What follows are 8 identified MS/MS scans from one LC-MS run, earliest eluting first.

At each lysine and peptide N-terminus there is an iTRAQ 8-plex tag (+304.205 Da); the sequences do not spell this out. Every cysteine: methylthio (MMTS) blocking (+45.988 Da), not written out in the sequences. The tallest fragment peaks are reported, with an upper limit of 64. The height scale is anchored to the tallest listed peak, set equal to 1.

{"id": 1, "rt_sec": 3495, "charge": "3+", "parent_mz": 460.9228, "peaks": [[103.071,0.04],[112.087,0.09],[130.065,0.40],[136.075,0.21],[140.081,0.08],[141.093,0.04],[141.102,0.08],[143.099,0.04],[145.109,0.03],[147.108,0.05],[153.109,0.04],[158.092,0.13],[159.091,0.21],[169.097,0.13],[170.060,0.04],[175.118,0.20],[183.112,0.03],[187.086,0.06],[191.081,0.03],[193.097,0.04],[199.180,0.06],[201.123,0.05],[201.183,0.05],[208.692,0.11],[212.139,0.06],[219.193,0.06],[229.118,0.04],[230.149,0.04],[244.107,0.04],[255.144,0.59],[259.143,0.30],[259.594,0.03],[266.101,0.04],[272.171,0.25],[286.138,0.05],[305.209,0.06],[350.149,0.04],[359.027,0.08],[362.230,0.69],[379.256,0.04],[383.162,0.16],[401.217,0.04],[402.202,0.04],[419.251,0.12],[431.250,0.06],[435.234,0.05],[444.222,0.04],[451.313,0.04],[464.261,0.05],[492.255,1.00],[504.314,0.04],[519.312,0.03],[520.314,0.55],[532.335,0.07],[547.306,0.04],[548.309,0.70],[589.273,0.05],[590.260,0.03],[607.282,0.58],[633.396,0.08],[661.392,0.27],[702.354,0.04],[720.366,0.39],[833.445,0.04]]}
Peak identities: 175.118 [y1 +R] | 272.171 [y2 +P] | 435.234 [y3 +Y] | 492.255 [y4 +G] | 607.282 [y5 +D] | 720.366 [y6 +L] | 833.445 [y7 +L] | 362.230 [b1 +G] | 548.309 [b2 +W] | 661.392 [b3 +L] | 158.092 [y1-NH3] | 255.144 [y2-NH3] | 589.273 [y5-H2O] | 590.260 [y5-NH3] | 702.354 [y6-H2O] | 520.314 [a2] | 633.396 [a3] | 201.123 [internal-LD-CO] | 229.118 [internal-LD] | 286.138 [internal-LDG] | 112.087 [Imm-R-NH3] | 136.075 [Imm-Y] | 159.091 [Imm-W] | 305.209 [intact tag]
Interpretation: GWLLDGYPR, secure, 99%
Explained intensity: 69%
Precursor neutral mass: 1379.747 Da

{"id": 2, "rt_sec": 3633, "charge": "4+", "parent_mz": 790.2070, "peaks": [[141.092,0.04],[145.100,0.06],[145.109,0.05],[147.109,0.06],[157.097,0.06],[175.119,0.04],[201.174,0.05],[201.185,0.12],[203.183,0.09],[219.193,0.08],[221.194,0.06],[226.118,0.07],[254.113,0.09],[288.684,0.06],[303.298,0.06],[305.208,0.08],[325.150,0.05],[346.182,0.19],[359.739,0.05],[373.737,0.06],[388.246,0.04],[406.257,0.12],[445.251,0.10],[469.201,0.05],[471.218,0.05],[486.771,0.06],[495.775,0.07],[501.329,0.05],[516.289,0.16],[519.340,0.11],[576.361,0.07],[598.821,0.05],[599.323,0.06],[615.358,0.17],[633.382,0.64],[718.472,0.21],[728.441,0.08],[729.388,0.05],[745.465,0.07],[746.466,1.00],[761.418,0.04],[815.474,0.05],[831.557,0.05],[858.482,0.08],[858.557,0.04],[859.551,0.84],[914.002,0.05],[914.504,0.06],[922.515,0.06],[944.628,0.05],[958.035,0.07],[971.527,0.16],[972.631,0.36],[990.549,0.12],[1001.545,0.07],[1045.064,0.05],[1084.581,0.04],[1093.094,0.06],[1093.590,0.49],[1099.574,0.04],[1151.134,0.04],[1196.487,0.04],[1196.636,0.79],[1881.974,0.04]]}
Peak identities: 175.119 [y1 +R] | 346.182 [y4 +GGG] | 445.251 [y5 +V] | 516.289 [y6 +A] | 615.358 [y7 +V] | 728.441 [y8 +I] | 914.504 [y10 +GE] | 971.527 [y11 +G] | 1099.574 [y12 +Q] | 1196.636 [y13 +P] | 598.821 [y13++] | 858.482 [y15++ +SK] | 922.515 [y16++ +Q] | 958.035 [y17++ +A] | 1001.545 [y18++ +S] | 1045.064 [y19++ +S] | 1093.590 [y20++ +P] | 729.388 [y20+++] | 406.257 [b1 +T] | 519.340 [b2 +I] | 576.361 [b3 +G] | 633.382 [b4 +G] | 746.466 [b5 +I] | 859.551 [b6 +L] | 972.631 [b7 +L] | 914.002 [y16-NH3++] | 1084.581 [y20-H2O++] | 501.329 [b2-H2O] | 718.472 [a5] | 831.557 [a6] | 157.097 [internal-VG] | 226.118 [internal-PQ] | 469.201 [internal-PQGGE] | 471.218 [internal-PSSAQ] | 599.323 [y13++ 13C]
Interpretation: TIGGILLPSSAQSKPQGGEIVAVGGGR, secure, 99%
Explained intensity: 79%
Precursor neutral mass: 3156.799 Da

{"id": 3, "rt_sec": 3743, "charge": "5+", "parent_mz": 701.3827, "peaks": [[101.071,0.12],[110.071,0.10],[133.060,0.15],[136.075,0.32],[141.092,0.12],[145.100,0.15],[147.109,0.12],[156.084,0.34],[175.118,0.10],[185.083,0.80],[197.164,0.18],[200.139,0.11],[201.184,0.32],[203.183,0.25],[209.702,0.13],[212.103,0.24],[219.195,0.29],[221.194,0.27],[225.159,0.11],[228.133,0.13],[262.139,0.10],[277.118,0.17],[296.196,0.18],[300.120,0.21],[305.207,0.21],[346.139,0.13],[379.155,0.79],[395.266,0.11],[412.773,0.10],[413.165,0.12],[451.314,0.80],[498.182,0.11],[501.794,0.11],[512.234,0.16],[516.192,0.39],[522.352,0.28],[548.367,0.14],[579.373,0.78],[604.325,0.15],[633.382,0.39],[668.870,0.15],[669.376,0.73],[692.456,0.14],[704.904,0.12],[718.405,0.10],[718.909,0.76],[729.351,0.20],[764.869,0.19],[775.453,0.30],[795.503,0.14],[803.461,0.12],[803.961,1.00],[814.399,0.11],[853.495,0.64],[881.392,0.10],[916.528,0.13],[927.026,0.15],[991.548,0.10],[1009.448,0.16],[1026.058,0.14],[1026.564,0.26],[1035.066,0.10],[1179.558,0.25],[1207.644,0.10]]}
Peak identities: 451.314 [y1 +K] | 522.352 [y2 +A] | 579.373 [y3 +G] | 692.456 [y4 +L] | 1207.644 [y9] | 604.325 [y9++] | 412.773 [b2++ +SK] | 669.376 [b7++] | 718.909 [b8++ +V] | 775.453 [b9++ +I] | 803.961 [b10++ +G] | 853.495 [b11++ +V] | 927.026 [b12++ +F] | 991.548 [b13++ +E] | 1035.066 [b14++ +S] | 1026.058 [b14-H2O++] | 200.139 [internal-VQ-CO] | 228.133 [internal-VQ] | 277.118 [internal-FE] | 300.120 [internal-PSD] | 516.192 [internal-PSDTD] | 101.071 [Imm-Q] | 1026.564 [b14-H2O++ 13C]
Interpretation: SKPETGEVIGVFESVQPSDTDLGAK, secure, 99%
Explained intensity: 48%
Precursor neutral mass: 3501.877 Da

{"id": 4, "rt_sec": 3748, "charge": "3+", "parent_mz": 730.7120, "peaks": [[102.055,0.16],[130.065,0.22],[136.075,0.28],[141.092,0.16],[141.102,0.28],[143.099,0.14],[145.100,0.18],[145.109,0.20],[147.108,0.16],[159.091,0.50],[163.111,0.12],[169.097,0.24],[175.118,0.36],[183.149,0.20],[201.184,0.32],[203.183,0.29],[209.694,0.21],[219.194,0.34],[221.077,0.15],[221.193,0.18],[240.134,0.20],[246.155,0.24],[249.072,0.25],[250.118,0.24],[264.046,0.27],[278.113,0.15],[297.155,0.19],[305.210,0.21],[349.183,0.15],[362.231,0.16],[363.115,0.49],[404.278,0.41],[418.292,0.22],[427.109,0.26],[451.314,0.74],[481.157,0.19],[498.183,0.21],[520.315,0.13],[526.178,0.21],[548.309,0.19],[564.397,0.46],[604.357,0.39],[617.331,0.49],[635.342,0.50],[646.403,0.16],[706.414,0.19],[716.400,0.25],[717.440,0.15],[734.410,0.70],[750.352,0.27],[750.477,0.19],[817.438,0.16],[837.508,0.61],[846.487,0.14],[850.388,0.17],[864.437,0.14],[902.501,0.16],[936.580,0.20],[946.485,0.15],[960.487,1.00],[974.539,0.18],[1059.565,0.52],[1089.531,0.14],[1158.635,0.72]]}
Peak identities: 175.118 [y1 +R] | 349.183 [y3 +SS] | 750.352 [y6 +NTW] | 960.487 [y8 +PL] | 1089.531 [y9 +E] | 362.231 [b1 +G] | 548.309 [b2 +W] | 635.342 [b3 +S] | 734.410 [b4 +V] | 902.501 [b6 +PA] | 617.331 [b3-H2O] | 716.400 [b4-H2O] | 520.315 [a2] | 706.414 [a4] | 240.134 [internal-PAA] | 297.155 [internal-PAAG] | 102.055 [Imm-E] | 159.091 [Imm-W] | 305.210 [intact tag]
Interpretation: GWSVPAAGAEPLNTWSSR, secure, 99%
Explained intensity: 33%
Protein's organism: Triticum aestivum
Precursor neutral mass: 2189.114 Da

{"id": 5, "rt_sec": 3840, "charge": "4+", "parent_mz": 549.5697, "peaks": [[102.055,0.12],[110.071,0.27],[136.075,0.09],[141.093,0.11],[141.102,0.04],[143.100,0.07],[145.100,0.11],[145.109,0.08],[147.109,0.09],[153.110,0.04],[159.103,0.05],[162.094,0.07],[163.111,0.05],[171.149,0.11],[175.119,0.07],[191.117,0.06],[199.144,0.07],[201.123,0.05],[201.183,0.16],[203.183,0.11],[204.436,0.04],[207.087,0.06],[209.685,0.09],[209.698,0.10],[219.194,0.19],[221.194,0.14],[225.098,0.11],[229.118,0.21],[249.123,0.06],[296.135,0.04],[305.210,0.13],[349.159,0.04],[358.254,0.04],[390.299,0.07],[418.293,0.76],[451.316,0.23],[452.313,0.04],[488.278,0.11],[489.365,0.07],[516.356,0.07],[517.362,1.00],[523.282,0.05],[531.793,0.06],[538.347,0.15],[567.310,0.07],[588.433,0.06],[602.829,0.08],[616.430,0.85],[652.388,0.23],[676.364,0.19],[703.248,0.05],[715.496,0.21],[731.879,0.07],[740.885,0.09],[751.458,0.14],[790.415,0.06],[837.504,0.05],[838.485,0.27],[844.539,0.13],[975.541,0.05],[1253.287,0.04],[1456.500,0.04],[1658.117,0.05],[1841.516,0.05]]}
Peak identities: 451.316 [y1 +K] | 538.347 [y2 +S] | 652.388 [y3 +N] | 751.458 [y4 +V] | 838.485 [y5 +S] | 975.541 [y6 +H] | 488.278 [y6++] | 531.793 [y7++ +S] | 567.310 [y8++ +A] | 602.829 [y9++ +A] | 676.364 [y10++ +F] | 740.885 [y11++ +E] | 790.415 [y12++ +V] | 418.293 [b1 +L] | 517.362 [b2 +V] | 616.430 [b3 +V] | 715.496 [b4 +V] | 844.539 [b5 +E] | 523.282 [y7-NH3++] | 731.879 [y11-H2O++] | 390.299 [a1] | 489.365 [a2] | 588.433 [a3] | 171.149 [internal-VV-CO] | 199.144 [internal-VV] | 201.123 [internal-VE-CO] | 207.087 [internal-SH-H2O] | 225.098 [internal-SH] | 229.118 [internal-VE] | 296.135 [internal-ASH] | 102.055 [Imm-E] | 110.071 [Imm-H] | 305.210 [intact tag]
Interpretation: LVVVEFAASHSVNSK, secure, 99%
Explained intensity: 73%
Precursor neutral mass: 2194.250 Da

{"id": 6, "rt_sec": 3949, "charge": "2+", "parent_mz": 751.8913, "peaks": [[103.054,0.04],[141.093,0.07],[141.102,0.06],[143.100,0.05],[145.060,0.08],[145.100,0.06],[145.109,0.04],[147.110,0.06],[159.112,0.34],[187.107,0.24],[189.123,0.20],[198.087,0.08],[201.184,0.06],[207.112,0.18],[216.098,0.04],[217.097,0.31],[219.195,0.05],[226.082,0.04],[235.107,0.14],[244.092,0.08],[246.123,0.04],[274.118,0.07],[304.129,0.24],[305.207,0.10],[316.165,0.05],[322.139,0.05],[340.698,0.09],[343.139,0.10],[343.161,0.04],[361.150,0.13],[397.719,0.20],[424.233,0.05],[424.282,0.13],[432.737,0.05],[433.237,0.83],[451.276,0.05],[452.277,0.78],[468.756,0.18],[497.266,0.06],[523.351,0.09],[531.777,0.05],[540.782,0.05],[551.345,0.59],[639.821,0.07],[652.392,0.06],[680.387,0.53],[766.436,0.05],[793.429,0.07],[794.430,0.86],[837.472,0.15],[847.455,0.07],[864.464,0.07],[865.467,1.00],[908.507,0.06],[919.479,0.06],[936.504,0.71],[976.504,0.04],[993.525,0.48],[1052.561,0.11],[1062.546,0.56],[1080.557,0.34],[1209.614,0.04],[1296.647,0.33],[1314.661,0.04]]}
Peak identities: 189.123 [y2 +VA] | 452.277 [b1 +F] | 551.345 [b2 +V] | 680.387 [b3 +E] | 794.430 [b4 +N] | 865.467 [b5 +A] | 936.504 [b6 +A] | 993.525 [b7 +G] | 1080.557 [b8 +S] | 1314.661 [b10 +FS] | 847.455 [b5-H2O] | 919.479 [b6-NH3] | 976.504 [b7-NH3] | 1062.546 [b8-H2O] | 1209.614 [b9-H2O] | 1296.647 [b10-H2O] | 424.282 [a1] | 523.351 [a2] | 652.392 [a3] | 766.436 [a4] | 837.472 [a5] | 908.507 [a6] | 1052.561 [a8] | 145.060 [internal-GS] | 159.112 [internal-SV-CO] | 187.107 [internal-SV] | 198.087 [internal-AGS-H2O] | 207.112 [internal-SF-CO] | 216.098 [internal-AGS] | 217.097 [internal-SF-H2O] | 226.082 [internal-EN-H2O] | 235.107 [internal-SF] | 244.092 [internal-EN] | 304.129 [internal-SFS-H2O] | 322.139 [internal-SFS] | 343.161 [internal-VEN]
Interpretation: FVENAAGSFSVA, secure, 99%
Explained intensity: 76%
Precursor neutral mass: 1501.768 Da

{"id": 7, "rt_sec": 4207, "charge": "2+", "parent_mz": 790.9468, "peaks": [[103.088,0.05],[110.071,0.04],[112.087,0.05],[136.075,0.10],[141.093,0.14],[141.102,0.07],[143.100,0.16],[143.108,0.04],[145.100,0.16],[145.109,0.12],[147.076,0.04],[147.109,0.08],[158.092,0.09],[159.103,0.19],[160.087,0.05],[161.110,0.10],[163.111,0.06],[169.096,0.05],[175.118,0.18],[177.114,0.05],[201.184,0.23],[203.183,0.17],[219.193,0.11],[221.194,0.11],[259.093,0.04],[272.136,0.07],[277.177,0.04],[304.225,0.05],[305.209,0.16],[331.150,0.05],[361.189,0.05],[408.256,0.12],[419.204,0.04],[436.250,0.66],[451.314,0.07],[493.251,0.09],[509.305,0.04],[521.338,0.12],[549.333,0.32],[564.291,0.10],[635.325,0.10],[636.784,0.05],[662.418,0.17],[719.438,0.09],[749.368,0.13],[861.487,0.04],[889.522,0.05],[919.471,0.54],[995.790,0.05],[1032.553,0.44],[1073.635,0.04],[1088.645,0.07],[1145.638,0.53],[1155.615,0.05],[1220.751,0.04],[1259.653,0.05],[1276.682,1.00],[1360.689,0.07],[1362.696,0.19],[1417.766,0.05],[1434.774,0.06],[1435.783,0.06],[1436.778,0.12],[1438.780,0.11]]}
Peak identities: 175.118 [y1 +R] | 493.251 [y5] | 564.291 [y6 +A] | 635.325 [y7 +A] | 749.368 [y8 +N] | 919.471 [y10 +GL] | 1032.553 [y11 +L] | 1145.638 [y12 +L] | 436.250 [b1 +M] | 549.333 [b2 +L] | 662.418 [b3 +L] | 719.438 [b4 +G] | 1088.645 [b8] | 158.092 [y1-NH3] | 272.136 [y3-NH3] | 419.204 [y4-NH3] | 408.256 [a1] | 521.338 [a2] | 112.087 [Imm-R-NH3] | 305.209 [intact tag]
Interpretation: MLLGLNAAGFGGR, secure, 99%
Explained intensity: 47%
Precursor neutral mass: 1579.879 Da

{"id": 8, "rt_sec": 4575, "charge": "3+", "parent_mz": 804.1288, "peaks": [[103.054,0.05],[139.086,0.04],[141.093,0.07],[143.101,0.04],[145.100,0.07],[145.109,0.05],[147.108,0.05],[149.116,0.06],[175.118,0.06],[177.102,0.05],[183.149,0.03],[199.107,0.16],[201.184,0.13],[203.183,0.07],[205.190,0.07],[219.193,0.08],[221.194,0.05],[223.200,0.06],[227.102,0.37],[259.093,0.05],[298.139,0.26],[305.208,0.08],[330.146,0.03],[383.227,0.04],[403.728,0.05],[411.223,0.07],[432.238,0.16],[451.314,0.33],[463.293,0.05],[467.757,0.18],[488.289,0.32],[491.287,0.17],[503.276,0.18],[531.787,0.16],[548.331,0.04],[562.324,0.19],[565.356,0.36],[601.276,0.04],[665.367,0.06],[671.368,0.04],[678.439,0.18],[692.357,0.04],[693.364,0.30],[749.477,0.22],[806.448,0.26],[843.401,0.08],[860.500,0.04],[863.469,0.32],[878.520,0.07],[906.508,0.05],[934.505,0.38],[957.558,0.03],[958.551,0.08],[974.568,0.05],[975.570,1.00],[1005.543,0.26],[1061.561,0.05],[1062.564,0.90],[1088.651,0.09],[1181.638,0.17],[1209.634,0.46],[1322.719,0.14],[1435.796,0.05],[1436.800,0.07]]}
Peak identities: 451.314 [y1 +K] | 565.356 [y2 +N] | 678.439 [y3 +L] | 749.477 [y4 +A] | 878.520 [y5 +E] | 975.570 [y6 +P] | 488.289 [y6++] | 1088.651 [y7 +I] | 491.287 [b1 +W] | 562.324 [b2 +A] | 693.364 [b3 +M] | 806.448 [b4 +L] | 863.469 [b5 +G] | 934.505 [b6 +A] | 1005.543 [b7 +A] | 1062.564 [b8 +G] | 1209.634 [b9 +F] | 1322.719 [b10 +I] | 1435.796 [b11 +I] | 548.331 [y2-NH3] | 860.500 [y5-H2O] | 957.558 [y6-H2O] | 958.551 [y6-NH3] | 463.293 [a1] | 665.367 [a3] | 906.508 [a6] | 1181.638 [a9] | 199.107 [internal-PE-CO] | 227.102 [internal-PE] | 298.139 [internal-PEA] | 411.223 [internal-IPEA] | 305.208 [intact tag] | 1436.800 [b11 13C]
Interpretation: WAMLGAAGFIIPEALNK, secure, 99%
Explained intensity: 77%
Precursor neutral mass: 2409.365 Da

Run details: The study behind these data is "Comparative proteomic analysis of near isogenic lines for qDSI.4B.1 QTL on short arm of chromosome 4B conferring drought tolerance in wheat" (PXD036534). The sample originates from Triticum aestivum. Digested with trypsin. Measurements were performed with Q Exactive HF as the instrument.